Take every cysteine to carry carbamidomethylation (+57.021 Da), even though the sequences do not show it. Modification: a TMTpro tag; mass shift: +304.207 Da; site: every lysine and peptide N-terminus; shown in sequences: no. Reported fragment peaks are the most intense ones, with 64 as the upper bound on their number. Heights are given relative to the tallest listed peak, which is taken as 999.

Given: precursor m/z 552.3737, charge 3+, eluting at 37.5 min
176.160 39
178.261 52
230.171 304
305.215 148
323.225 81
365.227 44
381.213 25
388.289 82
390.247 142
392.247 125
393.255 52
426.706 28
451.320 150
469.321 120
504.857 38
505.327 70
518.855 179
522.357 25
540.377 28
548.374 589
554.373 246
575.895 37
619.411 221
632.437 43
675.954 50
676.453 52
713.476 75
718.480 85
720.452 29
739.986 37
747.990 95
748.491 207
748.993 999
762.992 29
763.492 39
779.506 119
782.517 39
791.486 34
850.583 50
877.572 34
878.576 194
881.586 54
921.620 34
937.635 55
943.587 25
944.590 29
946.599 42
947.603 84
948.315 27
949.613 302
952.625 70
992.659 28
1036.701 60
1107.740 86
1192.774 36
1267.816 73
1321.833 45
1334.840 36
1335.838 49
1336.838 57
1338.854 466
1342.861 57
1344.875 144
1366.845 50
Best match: SKIVPAK (fairly high, 85%); or SIKVPAK (very low, 10%)
Precursor error: +1.8 ppm
Cleavages seen: 5 of 6
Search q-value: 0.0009
Protein's organism: Mus musculus
Observed mass: 1654.099 Da
Annotated peaks for the first candidate: y3 619.411, b4++ 518.855, y1 451.320, tag ion 305.215, b1 392.247, b3++ 469.321, y4 718.480, y2-NH3 505.327, b4 1036.701, b3 937.635, y6++ 632.437, y2 522.357

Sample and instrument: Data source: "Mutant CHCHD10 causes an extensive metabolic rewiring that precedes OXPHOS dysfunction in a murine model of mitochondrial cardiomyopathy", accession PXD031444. Organism of origin: Mus musculus. Proteins were digested with trypsin. Peptides were fragmented with HCD and the spectra were recorded on Orbitrap Fusion Lumos.